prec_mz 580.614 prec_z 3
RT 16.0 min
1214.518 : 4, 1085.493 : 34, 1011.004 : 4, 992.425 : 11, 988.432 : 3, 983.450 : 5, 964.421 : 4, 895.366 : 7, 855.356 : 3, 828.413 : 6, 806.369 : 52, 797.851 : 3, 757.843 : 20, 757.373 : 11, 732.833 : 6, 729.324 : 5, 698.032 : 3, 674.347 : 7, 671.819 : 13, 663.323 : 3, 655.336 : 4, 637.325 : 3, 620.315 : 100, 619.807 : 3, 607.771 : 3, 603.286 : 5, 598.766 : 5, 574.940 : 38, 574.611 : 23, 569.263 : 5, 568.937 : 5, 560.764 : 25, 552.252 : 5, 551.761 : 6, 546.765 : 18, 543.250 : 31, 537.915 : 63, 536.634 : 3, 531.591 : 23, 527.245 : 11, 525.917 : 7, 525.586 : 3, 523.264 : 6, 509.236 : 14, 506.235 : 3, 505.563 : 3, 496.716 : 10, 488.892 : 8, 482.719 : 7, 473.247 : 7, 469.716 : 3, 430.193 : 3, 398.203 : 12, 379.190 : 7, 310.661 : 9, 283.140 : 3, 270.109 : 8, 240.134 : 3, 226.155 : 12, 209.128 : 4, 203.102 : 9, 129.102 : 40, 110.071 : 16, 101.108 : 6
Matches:
* KPGDKEPC[Carbamidomethyl]AHPNSRF: high
PTMs: carbamidomethylation on C8 | Calculated monoisotopic mass: 1738.8209 Da | Bond coverage: 10 of 14 | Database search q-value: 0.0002 | Organism: Homo sapiens | Order not shown by the fragments: G3-D4, N12-F15
Assignments: y4 (523.264); y5 (620.315); y5(2+) (310.661); y6 (757.373); y6(2+) (379.190); y7 (828.413); y8 (988.432); y9 (1085.493); y9(2+) (543.250); y10(2+) (607.771); y11(2+) (671.819); y13(2+) (757.843); y13(3+) (505.563); y14(2+) (806.369); y14(3+) (537.915); b2 (226.155); b4 (398.203); b6 (655.336); b10(2+) (560.764); y4-17 (506.235); y5-17 (603.286); y10-18(2+) (598.766); y14-17(2+) (797.851); b2-17 (209.128); b6-18 (637.325); b10-18(2+) (551.761); b10-17(2+) (552.252); a1 (101.108); parent-18(3+) (574.611); parent-17(3+) (574.940); int. PGD (270.109); int. GDKE (430.193); int. PGDKE (527.245); imm(H) (110.071)

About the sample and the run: Species: Homo sapiens. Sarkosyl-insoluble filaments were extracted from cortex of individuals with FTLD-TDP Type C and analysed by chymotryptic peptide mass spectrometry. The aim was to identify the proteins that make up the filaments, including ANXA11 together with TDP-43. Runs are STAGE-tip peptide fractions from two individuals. Experimental condition: material: prefrontal cortex, sarkosyl-insoluble filament extract; clinical group: FTLD-TDP type C; extract: sarkosyl-insoluble, chymotrypsin digest; fraction: 2. The proteins had been digested by chymotrypsin. Data were collected with HCD fragmentation on Q Exactive Plus.